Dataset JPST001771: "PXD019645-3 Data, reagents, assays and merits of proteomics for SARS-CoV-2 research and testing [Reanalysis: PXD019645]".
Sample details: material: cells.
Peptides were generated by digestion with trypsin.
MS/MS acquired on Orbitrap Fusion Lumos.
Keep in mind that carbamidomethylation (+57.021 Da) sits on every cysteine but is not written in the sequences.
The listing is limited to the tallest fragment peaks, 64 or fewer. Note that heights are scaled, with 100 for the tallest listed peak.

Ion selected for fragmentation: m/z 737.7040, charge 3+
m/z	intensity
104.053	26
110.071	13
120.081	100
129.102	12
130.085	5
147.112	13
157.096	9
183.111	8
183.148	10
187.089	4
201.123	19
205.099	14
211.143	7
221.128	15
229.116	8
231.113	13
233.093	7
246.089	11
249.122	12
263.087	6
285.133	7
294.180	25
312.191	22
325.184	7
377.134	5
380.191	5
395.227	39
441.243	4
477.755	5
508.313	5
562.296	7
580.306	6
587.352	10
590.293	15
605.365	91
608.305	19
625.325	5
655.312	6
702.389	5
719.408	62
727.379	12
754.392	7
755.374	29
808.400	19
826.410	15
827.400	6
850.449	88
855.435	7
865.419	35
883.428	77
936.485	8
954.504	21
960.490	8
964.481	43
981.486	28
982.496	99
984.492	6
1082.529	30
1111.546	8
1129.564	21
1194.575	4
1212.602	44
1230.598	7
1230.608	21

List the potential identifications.
EVLEHFAGVFTMMNPLTFK [very high]

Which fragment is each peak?
147.11  y1
294.18  y2
395.23  y3
508.31  y4
605.37  y5
719.41  y6
850.45  y7
981.49  y8
1082.53  y9
229.12  b2
608.31  b5
755.37  b6
826.41  b7
883.43  b8
982.50  b9
1129.56  b10
1230.61  b11
129.10  y1-H2O
130.09  y1-NH3
587.35  y5-H2O
590.29  b5-H2O
808.40  b7-H2O
865.42  b8-H2O
964.48  b9-H2O
1111.55  b10-H2O
1212.60  b11-H2O
201.12  a2
580.31  a5
727.38  a6
855.44  a8
954.50  a9
157.10  GV internal
183.15  PL-CO internal
205.10  TM-CO internal
211.14  PL internal
221.13  FT-CO internal
231.11  FT-H2O internal
233.09  TM internal
246.09  MN internal
249.12  FT internal
263.09  MM internal
285.13  HF internal
312.19  PLT internal
325.18  NPL internal
380.19  LEH internal
104.05  immonium M
110.07  immonium H
120.08  immonium F

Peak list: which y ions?
y1, y2, y3, y4, y5, y6, y7, y8 and y9.